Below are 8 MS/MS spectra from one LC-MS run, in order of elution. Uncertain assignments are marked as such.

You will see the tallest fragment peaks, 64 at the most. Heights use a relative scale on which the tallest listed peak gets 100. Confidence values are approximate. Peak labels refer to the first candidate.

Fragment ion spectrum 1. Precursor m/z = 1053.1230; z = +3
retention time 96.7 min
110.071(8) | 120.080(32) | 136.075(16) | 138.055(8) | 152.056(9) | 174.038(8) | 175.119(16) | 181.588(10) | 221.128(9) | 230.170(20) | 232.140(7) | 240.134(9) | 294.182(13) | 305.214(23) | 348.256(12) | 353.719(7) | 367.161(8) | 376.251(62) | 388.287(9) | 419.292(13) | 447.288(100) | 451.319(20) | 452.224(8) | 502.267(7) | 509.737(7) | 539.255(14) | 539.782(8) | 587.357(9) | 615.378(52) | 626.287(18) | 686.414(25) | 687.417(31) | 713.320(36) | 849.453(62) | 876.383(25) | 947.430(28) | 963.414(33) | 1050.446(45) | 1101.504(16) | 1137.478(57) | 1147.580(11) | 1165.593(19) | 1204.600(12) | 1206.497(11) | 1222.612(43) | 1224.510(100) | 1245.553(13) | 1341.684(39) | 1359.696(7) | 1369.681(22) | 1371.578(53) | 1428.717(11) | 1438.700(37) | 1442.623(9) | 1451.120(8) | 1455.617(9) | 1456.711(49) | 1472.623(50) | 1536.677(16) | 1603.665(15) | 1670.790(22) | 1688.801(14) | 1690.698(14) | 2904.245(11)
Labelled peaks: 1224.510 y12, 849.453 b5-H3PO4, 1137.478 y11, 1371.578 y13, 1472.623 y14, 1456.711 b12-H3PO4, 1050.446 y10, 1222.612 b10-H3PO4, 713.320 y7, 963.414 y9, 120.080 F immonium, 947.430 b5, 876.383 y8, 305.214 whole tag, 1369.681 b11-H3PO4, 1165.593 b9-H3PO4, 626.287 y6, 136.075 Y immonium, 1536.677 b12-H2O, 175.119 y1, 1101.504 b7-H2O, 1603.665 y15, 539.255 y5, 1688.801 b14-H3PO4, 1690.698 y16, 294.182 b3-H3PO4²⁺, 1245.553 b9-H2O, 1206.497 y12-H2O, 587.357 b3-H3PO4, 452.224 y4, 539.782 b8-H3PO4²⁺, 509.737 b6²⁺, 232.140 y2
Likeliest peptide: [+304.2071]-RGS[+79.9663]FDATGSGFSMTFSSSSYSSSGYGR
Confidence: very high
Protein: Plectin (Plec, Q9QXS1)
Residues: 4647-4673
Order not fixed by the main ion series: R1-D5, T7-F11, G24-Y25

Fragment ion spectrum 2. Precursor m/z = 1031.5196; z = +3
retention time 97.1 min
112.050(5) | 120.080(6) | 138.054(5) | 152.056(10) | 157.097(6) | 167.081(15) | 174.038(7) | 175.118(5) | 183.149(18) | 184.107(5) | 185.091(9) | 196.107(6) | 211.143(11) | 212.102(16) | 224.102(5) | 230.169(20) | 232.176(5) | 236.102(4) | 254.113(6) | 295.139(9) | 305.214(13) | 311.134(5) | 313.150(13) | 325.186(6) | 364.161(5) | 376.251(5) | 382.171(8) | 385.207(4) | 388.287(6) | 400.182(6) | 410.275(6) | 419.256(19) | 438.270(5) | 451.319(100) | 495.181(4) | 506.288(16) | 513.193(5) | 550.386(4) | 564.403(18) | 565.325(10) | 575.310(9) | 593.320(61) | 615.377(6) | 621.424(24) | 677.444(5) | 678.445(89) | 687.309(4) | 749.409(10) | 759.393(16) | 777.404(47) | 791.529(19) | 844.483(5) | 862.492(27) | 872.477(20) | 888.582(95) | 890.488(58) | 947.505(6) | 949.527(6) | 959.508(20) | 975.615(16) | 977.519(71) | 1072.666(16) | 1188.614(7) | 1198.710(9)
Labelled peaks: 451.319 y1, 888.582 y6, 678.445 y4, 977.519 b7, 593.320 b3, 890.488 b6, 777.404 b5, 862.492 a6, 621.424 y3, 872.477 b6-H2O, 959.508 b7-H2O, 419.256 b1, 791.529 y5, 183.149 int. PL-CO, 564.403 y2, 975.615 y7, 1072.666 y8, 212.102 int. PN, 506.288 b2, 759.393 b5-H2O, 167.081 int. SP-H2O, 305.214 whole tag, 313.150 int. PNT, 211.143 int. PL, 565.325 a3, 749.409 a5, 575.310 b3-H2O, 1198.710 y10-H3PO4, 185.091 int. SP, 295.139 int. PNT-H2O, 1188.614 b9, 949.527 a7, 325.186 int. PLGG, 120.080 F immonium, 157.097 int. SP-CO, 400.182 int. SPNT, 438.270 int. PLGGI, 184.107 int. PN-CO, 385.207 int. SPSI
Likeliest peptide: [+304.2071]-NSSPSISPNTSFASDGS[+79.9663]PSPLGGIK[+304.2071]
Confidence: high
Lower-ranked matches: [+304.2071]-NSSPSISPNTS[+79.9663]FASDGSPSPLGGIK[+304.2071] (very low); [+304.2071]-NSSPSISPNTSFAS[+79.9663]DGSPSPLGGIK[+304.2071] (very low)
Protein: 5'-3' exoribonuclease 2 (Xrn2, Q9DBR1)
Residues: 469-493
Order not fixed by the main ion series: P4-S5, P8-N9, T10-S17

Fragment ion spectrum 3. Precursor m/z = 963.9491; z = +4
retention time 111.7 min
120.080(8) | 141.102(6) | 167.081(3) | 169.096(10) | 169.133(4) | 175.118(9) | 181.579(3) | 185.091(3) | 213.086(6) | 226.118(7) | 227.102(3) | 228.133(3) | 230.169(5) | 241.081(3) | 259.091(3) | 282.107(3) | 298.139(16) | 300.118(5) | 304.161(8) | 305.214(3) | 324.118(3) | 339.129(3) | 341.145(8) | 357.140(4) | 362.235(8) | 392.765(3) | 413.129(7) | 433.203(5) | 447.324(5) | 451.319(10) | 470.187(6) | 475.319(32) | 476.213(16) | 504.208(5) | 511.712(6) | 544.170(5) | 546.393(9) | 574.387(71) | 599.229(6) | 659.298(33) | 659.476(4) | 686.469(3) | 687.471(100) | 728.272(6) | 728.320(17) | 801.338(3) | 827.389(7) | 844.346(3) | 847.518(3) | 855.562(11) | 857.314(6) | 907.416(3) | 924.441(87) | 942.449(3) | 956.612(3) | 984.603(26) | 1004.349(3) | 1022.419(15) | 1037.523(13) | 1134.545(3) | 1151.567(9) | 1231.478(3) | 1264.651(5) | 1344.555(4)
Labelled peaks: 687.471 b4, 924.441 y8-H3PO4, 574.387 b3, 659.298 y5, 475.319 b2, 984.603 b7, 728.320 y6-H3PO4, 298.139 int. PAE, 1022.419 y8, 1037.523 y9-H3PO4, 855.562 b6, 169.096 int. PA, 1151.567 y10-H3PO4, 546.393 a3, 175.118 y1, 341.145 int. PQD, 304.161 y2, 120.080 F immonium, 362.235 b1, 226.118 int. PQ, 827.389 y7-H3PO4, 470.187 int. PQDE, 511.712 y8²⁺, 728.272 int. PQDEEE, 599.229 int. PQDEE, 213.086 int. PD, 141.102 int. PA-CO, 447.324 a2, 504.208 int. EM[+15.9949]LN, 1264.651 y11-H3PO4, 433.203 y3, 300.118 int. PDS, 659.476 a4, 357.140 int. PDSG, 305.214 whole tag, 228.133 int. LN, 956.612 a7, 227.102 int. EP, 259.091 int. EE, 241.081 int. EE-H2O, 185.091 int. PD-CO, 282.107 int. PDS-H2O
Likeliest peptide: [+304.2071]-GLVLPAEPDSGFPQDEEEEM[+15.9949]LNLPVS[+79.9663]PEEER
Confidence: very high
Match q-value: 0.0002
Protein: Tight junction-associated protein 1 (Tjap1, Q9DCD5)
Residues: 458-488
Order not fixed by the main ion series: P5-A6, P8-L23, P24-S26, P27-E28

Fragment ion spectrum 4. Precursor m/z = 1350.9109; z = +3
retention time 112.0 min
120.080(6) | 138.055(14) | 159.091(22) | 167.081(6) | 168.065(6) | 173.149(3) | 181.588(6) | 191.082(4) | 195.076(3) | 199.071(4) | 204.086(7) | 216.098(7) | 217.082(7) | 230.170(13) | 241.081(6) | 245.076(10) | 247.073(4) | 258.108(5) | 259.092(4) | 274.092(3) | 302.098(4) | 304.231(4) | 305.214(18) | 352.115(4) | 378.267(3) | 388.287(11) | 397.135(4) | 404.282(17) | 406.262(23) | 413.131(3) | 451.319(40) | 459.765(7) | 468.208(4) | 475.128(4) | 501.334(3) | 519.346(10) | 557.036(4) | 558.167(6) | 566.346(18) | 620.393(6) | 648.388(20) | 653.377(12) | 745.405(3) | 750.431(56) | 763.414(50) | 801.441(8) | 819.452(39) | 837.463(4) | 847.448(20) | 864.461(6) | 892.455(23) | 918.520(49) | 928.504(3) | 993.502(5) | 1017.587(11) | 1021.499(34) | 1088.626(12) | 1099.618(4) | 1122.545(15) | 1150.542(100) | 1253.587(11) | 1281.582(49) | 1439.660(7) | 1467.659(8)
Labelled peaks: 1150.542 b7, 750.431 y4, 763.414 b4, 918.520 y6-H3PO4, 1281.582 b8, 451.319 y1, 819.452 y5-H3PO4, 1021.499 b6, 892.455 b5, 406.262 b1, 159.091 W immonium, 648.388 b3, 305.214 whole tag, 566.346 y2, 1122.545 a7, 1088.626 y8-H3PO4, 653.377 y3, 1253.587 a8, 1017.587 y7-H3PO4, 519.346 b2, 245.076 int. ED, 1467.659 b9, 216.098 int. NT, 1439.660 a9, 459.765 y6-H3PO4²⁺, 217.082 int. TD, 241.081 int. EE-H2O, 120.080 F immonium, 620.393 a3, 864.461 a5, 993.502 a6, 258.108 int. GEA, 302.098 int. EDG, 247.073 int. DM, 199.071 int. TD-H2O, 475.128 int. DEDD, 259.092 int. EE, 378.267 a1, 501.334 b2-H2O, 745.405 b4-H2O
Likeliest peptide: [+304.2071]-TLEDEEEMWFNTDEDDMEDGEAVVS[+79.9663]PSDK[+304.2071]
Confidence: very high
Protein: Serine/threonine-protein phosphatase 4 regulatory subunit 3A (Ppp4r3a, Q6P2K6)
Residues: 661-689
Order not fixed by the main ion series: F10-S25

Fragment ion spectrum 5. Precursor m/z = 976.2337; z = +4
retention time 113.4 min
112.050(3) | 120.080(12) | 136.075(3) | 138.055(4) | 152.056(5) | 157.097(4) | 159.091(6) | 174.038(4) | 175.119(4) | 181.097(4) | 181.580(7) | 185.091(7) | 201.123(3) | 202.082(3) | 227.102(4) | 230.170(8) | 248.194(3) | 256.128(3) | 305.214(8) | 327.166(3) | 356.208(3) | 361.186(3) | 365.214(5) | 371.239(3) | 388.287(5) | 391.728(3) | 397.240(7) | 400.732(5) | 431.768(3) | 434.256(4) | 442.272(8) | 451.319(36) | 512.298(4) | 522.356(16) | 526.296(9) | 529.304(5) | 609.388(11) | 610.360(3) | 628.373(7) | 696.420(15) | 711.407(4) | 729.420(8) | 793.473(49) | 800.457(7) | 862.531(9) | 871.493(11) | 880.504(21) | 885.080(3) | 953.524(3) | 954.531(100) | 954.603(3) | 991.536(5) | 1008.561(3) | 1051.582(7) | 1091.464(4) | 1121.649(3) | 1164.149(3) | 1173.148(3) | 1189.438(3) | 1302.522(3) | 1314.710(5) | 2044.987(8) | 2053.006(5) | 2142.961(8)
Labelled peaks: 954.531 b7-H3PO4, 793.473 y5, 451.319 y1, 880.504 y6, 522.356 y2, 696.420 y4, 609.388 y3, 871.493 b6, 526.296 b8-H3PO4²⁺, 442.272 b1, 729.420 b4, 2142.961 b19-H3PO4, 305.214 whole tag, 397.240 y5²⁺, 1051.582 b8-H3PO4, 800.457 b5, 185.091 int. SP, 628.373 b3, 365.214 b4²⁺, 529.304 b2, 991.536 y7-NH3, 400.732 b5²⁺, 157.097 int. SP-CO, 711.407 b4-H2O, 1008.561 y7, 1121.649 y8, 610.360 b3-H2O, 391.728 b5-H2O²⁺, 202.082 int. SN, 201.123 int. VT, 356.208 b4-H2O²⁺
Likeliest peptide: [+304.2071]-HSVTAAT[+79.9663]PPPS[+79.9663]PTSGESGDLLSNLLQSPSSAK[+304.2071]
Confidence: low
Lower-ranked matches: [+304.2071]-HSVTAAT[+79.9663]PPPSPTSGES[+79.9663]GDLLSNLLQSPSSAK[+304.2071] (very low); [+304.2071]-HSVTAAT[+79.9663]PPPSPTS[+79.9663]GESGDLLSNLLQSPSSAK[+304.2071] (very low); [+304.2071]-HSVTAAT[+79.9663]PPPSPT[+79.9663]SGESGDLLSNLLQSPSSAK[+304.2071] (very low)
Protein: Exportin-6 (Xpo6, Q924Z6)
Residues: 198-229

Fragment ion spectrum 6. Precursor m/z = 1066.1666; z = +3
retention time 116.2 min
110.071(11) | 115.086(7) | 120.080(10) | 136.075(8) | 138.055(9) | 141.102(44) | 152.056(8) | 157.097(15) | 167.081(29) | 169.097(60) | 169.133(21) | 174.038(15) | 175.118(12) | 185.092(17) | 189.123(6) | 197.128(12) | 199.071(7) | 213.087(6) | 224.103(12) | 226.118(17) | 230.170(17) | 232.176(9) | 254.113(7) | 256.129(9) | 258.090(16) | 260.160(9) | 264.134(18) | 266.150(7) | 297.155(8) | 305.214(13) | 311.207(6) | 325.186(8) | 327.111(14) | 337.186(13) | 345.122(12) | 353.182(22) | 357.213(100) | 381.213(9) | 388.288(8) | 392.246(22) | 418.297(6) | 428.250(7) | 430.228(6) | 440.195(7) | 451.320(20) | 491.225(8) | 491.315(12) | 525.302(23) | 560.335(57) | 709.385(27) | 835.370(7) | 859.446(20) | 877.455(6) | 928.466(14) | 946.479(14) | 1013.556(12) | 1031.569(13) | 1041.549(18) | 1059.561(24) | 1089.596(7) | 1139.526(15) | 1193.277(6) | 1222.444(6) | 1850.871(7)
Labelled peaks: 357.213 y4, 560.335 b3-H3PO4, 709.385 y8, 1059.561 b8-H3PO4, 525.302 y6, 392.246 b1, 353.182 int. PSPA, 859.446 b6-H3PO4, 226.118 int. PAG, 1139.526 b8-H2O, 327.111 int. PC[+57.0215]S-H2O, 946.479 b7-H3PO4, 305.214 whole tag, 337.186 int. PAPA, 491.315 b2, 345.122 int. PC[+57.0215]S, 256.129 int. SPA, 260.160 y3, 381.213 int. PSPV, 297.155 int. APAG, 428.250 y5, 1089.596 y12, 266.150 int. PAP, 189.123 y2
Likeliest peptide: [+304.2071]-SVS[+79.9663]PSDSLPC[+57.0215]SLAGS[+79.9663]PTPSPVPSPAPAGL
Confidence: low
Lower-ranked matches: [+304.2071]-SVS[+79.9663]PSDSLPC[+57.0215]SLAGSPT[+79.9663]PSPVPSPAPAGL (very low); [+304.2071]-SVS[+79.9663]PSDSLPC[+57.0215]S[+79.9663]LAGSPTPSPVPSPAPAGL (very low); [+304.2071]-SVSPSDS[+79.9663]LPC[+57.0215]SLAGS[+79.9663]PTPSPVPSPAPAGL (very low)

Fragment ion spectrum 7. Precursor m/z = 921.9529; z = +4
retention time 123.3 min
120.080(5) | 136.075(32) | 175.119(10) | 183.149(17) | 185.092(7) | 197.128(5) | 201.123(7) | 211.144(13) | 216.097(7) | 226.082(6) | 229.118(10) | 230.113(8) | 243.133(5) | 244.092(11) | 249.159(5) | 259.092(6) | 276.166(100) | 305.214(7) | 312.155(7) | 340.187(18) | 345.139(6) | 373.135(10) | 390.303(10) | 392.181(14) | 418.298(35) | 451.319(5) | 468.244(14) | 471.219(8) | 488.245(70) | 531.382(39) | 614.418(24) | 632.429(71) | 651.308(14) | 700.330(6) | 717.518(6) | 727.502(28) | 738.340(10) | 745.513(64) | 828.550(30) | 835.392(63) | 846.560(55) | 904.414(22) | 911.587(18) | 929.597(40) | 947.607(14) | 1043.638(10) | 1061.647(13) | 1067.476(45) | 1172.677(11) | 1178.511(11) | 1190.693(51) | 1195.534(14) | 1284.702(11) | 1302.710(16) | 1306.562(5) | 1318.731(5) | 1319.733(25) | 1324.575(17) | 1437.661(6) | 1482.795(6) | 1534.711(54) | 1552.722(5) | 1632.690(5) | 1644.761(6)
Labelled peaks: 276.166 y2, 632.429 b3, 488.245 y4, 745.513 b4, 835.392 y7, 846.560 b5, 1534.711 y13-H3PO4, 1190.693 b8, 1067.476 y9-H3PO4, 929.597 b6-H2O, 531.382 b2, 418.298 b1, 136.075 Y immonium, 828.550 b5-H2O, 727.502 b4-H2O, 1319.733 b9, 614.418 b3-H2O, 904.414 y8-H3PO4, 340.187 int. PLE, 1324.575 y11-H3PO4, 183.149 int. PL-CO, 1302.710 b9-NH3, 651.308 y5, 1195.534 y10-H3PO4, 468.244 int. QPLE, 947.607 b6, 392.181 int. YLD, 211.144 int. PL, 1061.647 b7, 1172.677 b8-H2O, 244.092 int. NE, 1043.638 b7-H2O, 738.340 y6, 390.303 a1, 175.119 y1, 229.118 int. LD, 373.135 int. NEE, 471.219 y4-NH3, 230.113 int. TQ, 201.123 int. LD-CO, 216.097 int. TN, 185.092 int. PS, 305.214 whole tag, 345.139 int. TNE, 259.092 int. EE, 717.518 a4, 226.082 int. NE-H2O, 1437.661 y12-H3PO4, 1482.795 b10, 243.133 int. LE, 1632.690 y13
Likeliest peptide: [+304.2071]-ILTLTTNEEYLDLTQPLEQYS[+79.9663]PSYPDTR
Confidence: very high
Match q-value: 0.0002
Protein: Fibroblast growth factor receptor (Fgfr2, E9QK53)
Residues: 779-806
Order not fixed by the main ion series: L11-Q15, P16-S21, P25-D26

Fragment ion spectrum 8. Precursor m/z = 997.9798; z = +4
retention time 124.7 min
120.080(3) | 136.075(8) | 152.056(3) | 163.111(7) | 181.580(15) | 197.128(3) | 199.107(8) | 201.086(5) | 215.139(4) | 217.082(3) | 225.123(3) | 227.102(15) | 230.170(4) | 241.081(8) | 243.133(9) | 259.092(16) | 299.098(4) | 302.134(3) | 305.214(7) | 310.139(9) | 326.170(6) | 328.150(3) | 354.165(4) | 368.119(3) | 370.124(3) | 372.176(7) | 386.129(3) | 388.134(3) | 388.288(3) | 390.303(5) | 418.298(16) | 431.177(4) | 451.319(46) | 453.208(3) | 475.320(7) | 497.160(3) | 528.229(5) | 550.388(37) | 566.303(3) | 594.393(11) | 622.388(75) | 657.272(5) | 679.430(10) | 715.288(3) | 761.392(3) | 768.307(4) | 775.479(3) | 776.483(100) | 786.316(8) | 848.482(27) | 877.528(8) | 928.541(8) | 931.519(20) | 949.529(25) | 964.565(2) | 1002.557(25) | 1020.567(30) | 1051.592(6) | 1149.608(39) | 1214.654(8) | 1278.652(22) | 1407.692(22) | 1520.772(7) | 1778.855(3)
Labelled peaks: 776.483 y4, 622.388 b3, 451.319 y1, 1149.608 b8, 550.388 y2, 1020.567 b7, 848.482 b5, 1002.557 b7-H2O, 949.529 b6, 1278.652 b9, 1407.692 b10, 931.519 b6-H2O, 259.092 int. EE, 418.298 b1, 227.102 int. PE, 594.393 a3, 679.430 y3, 243.133 int. EL, 310.139 int. PET-H2O, 199.107 int. TP, 1214.654 y8, 136.075 Y immonium, 877.528 y5, 241.081 int. EE-H2O, 372.176 int. EEL, 475.320 b2, 305.214 whole tag, 1520.772 b11, 1051.592 y7, 326.170 int. PEV, 390.303 a1, 528.229 int. PETAE, 657.272 int. PETAEE, 201.086 int. AE, 215.139 int. EL-CO, 431.177 int. ETAE, 354.165 int. EEL-H2O, 328.150 int. PET, 388.134 int. EEE, 120.080 F immonium, 302.134 int. ETA, 217.082 int. SE, 1778.855 b13, 225.123 int. EL-H2O, 370.124 int. EEE-H2O, 964.565 y6
Likeliest peptide: [+304.2071]-IGFPETAEEELEEIASENSDS[+79.9663]IYSSTPEVK[+304.2071]
Confidence: very low
Lower-ranked matches: [+304.2071]-IGFPETAEEELEEIAS[+79.9663]ENSDSIYSSTPEVK[+304.2071] (very low); [+304.2071]-IGFPETAEEELEEIASENS[+79.9663]DSIYSSTPEVK[+304.2071] (very low)
Protein: Serine-threonine kinase receptor-associated protein (Strap, Q9Z1Z2)
Residues: 320-349

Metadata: The sample comes from Mus musculus. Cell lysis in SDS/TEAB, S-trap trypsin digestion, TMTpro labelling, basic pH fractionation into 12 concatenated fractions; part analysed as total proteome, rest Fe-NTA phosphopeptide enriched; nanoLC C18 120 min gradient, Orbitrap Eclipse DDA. Experimental condition: material: chondrocytes; extract: phosphopeptide enriched (Fe-NTA); fraction: 01. The protein sample was treated with trypsin for digestion.